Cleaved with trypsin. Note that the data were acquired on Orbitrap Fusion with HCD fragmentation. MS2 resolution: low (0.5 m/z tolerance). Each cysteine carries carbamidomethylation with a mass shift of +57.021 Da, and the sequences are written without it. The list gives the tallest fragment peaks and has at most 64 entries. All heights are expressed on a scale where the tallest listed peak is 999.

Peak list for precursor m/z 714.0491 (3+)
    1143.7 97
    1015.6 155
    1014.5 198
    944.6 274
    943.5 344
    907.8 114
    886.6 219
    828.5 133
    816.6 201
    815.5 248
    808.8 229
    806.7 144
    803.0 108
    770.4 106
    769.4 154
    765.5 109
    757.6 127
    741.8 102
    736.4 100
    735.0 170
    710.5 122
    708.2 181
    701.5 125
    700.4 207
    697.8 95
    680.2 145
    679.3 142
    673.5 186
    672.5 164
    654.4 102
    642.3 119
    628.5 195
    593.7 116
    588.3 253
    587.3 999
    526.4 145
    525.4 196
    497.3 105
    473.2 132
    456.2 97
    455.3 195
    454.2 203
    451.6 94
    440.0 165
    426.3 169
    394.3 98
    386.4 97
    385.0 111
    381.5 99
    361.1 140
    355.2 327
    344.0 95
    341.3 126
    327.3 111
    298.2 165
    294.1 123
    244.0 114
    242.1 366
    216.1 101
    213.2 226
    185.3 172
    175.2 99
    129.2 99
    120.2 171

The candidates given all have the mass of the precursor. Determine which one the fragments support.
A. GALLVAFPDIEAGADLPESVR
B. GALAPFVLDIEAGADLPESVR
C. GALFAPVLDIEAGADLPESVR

Final answer: A, GALLVAFPDIEAGADLPESVR. b and y ions that find a matching peak: 20 for A, 14 for B and 14 for C.

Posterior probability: 0.99
Peak annotations: 120.2: immonium F, 175.2: y_1, 242.1: b_3, 355.2: b_4, 361.1: y_3, 426.3: a_5, 454.2: b_5, 473.2: y_4-NH3, 497.3: a_6, 525.4: b_6, 587.3: y_5, 588.3: y_5 iso1, 654.4: b_7-H2O or b_14-H2O^2, 672.5: b_7, 700.4: y_6, 708.2: precursor-H2O^3, 735.0: y_14^2, 815.5: y_7, 886.6: y_8, 943.5: y_9, 1014.5: y_10, 1015.6: y_10 iso1, 1143.7: y_11